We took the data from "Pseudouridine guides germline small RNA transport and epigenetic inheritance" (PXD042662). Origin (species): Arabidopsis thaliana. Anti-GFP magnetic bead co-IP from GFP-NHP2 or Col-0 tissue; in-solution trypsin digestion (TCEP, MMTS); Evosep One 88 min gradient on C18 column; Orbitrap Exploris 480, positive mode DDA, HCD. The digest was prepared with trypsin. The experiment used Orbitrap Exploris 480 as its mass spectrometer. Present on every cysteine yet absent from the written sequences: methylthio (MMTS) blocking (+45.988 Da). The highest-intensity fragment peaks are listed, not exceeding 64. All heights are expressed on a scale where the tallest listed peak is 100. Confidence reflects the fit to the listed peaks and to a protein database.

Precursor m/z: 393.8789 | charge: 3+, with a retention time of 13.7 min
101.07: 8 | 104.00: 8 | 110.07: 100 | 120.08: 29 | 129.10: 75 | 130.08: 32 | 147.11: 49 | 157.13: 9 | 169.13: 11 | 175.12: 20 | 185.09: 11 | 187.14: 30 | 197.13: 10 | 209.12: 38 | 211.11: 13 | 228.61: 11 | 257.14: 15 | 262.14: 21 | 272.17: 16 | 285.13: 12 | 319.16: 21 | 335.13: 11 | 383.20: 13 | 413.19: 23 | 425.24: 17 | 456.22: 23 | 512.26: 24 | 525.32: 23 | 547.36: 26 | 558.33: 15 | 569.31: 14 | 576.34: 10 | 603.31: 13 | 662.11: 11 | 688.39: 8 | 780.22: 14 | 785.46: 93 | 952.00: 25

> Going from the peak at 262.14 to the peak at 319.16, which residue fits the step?
The separation is 57.02, consistent with glycine (G) at residue mass 57.02.

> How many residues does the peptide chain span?
11 residues in total.

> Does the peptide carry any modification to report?
No modifications to list.

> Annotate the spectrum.
147.11 y1, 262.14 y2, 319.16 y3, 456.22 y4, 228.61 y4++, 569.31 y5, 285.13 b2, 413.19 b4, 512.26 b5, 129.10 y1-H2O, 257.14 a2, 110.07 immonium H, 120.08 immonium F

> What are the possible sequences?
HFGAVVIHGDK
ID confidence: 0.99